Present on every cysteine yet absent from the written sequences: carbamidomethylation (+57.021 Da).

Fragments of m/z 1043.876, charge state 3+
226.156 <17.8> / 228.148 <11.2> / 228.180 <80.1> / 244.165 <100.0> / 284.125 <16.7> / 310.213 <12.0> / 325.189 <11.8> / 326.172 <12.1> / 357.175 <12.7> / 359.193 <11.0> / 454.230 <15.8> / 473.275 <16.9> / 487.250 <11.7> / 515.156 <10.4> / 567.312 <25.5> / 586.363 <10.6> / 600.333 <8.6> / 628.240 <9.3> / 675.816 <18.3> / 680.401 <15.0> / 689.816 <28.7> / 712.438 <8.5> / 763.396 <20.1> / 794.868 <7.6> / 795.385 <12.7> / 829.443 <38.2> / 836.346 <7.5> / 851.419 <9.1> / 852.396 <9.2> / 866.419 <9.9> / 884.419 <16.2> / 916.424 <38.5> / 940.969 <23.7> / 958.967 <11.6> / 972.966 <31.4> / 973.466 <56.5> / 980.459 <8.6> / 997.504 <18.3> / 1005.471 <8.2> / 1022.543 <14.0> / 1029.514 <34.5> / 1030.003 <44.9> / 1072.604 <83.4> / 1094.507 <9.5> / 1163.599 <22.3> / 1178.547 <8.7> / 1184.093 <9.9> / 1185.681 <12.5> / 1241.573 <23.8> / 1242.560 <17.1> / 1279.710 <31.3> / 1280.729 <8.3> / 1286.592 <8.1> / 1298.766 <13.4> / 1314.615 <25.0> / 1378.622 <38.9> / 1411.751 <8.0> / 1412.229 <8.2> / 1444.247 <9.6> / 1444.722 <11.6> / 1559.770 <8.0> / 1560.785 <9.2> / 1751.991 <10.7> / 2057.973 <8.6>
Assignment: FRVVSM(+15.99)DENFHPLNELIPLVYIQDPK, probability 99%
Modified residues: oxidation on M6; Calculated monoisotopic mass: 3128.6005 Da; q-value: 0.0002; Order not fixed by the main ion series: F1-D7, P12-L13, N14-E15, P18-V20, P25-K26
Annotation:
244.165 y2
1072.604 y9
973.466 b16++ isotope
1378.622 b11
916.424 b15++
1029.514 b17++
972.966 b16++
689.816 b11++
567.312 internal-PLNEL
1314.615 b11-CH4SO
1241.573 b10
763.396 y6
226.156 y2-H2O
473.275 internal-PLVY
454.230 internal-PLNE
680.401 internal-PLNELI
1022.543 precursor-CH4SO+++
1298.766 y11
357.175 internal-LNE
1185.681 y10
310.213 internal-PLV
325.189 internal-PLN
487.250 y4
359.193 y3
1751.991 y15
586.363 internal-PLVYI
1184.093 b20++
1094.507 b9
851.419 b7
600.333 y5
2057.973 b17
980.459 b8
794.868 b13++

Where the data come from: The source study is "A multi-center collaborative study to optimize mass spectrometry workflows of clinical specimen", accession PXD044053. This one is from Homo sapiens. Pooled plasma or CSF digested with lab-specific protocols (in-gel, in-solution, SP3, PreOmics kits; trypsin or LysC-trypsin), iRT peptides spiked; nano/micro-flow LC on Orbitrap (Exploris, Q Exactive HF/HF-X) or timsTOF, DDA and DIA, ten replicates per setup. Proteins were cut into peptides with trypsin. Ion dissociation was performed by HCD.